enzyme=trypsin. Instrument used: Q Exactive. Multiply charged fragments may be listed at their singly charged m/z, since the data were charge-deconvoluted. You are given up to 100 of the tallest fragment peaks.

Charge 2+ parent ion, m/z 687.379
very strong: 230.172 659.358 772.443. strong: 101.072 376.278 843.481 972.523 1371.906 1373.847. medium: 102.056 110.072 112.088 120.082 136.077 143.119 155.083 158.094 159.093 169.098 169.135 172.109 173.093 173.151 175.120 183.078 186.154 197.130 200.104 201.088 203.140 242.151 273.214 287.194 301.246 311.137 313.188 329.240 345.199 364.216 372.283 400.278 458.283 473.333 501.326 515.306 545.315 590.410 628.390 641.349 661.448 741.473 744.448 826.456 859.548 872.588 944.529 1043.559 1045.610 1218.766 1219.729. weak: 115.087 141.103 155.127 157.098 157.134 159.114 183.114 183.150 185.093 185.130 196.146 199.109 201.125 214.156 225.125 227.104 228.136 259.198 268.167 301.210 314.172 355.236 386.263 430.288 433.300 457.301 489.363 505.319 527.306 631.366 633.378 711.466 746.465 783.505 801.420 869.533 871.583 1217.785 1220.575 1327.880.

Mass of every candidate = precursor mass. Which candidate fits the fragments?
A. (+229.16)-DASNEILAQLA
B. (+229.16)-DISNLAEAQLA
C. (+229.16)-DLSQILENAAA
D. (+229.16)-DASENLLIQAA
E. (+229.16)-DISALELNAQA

B, (+229.16)-DISNLAEAQLA.

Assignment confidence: 99%
Assignments: imm(Q) (101.072), imm(E) (102.056), y2-H2O (185.130), y2 (203.140), tag ion (230.172), y3-H2O (313.188), y3-NH3 (314.172), b1 (345.199), a2 (430.288), b2 (458.283), b3-H2O (527.306), b3 (545.315), a4 (631.366), b4-H2O (641.349), b4 (659.358), a5 (744.448), b5 (772.443), b6-NH3 (826.456), b6 (843.481), a7 (944.529), b7 (972.523), b8 (1043.559)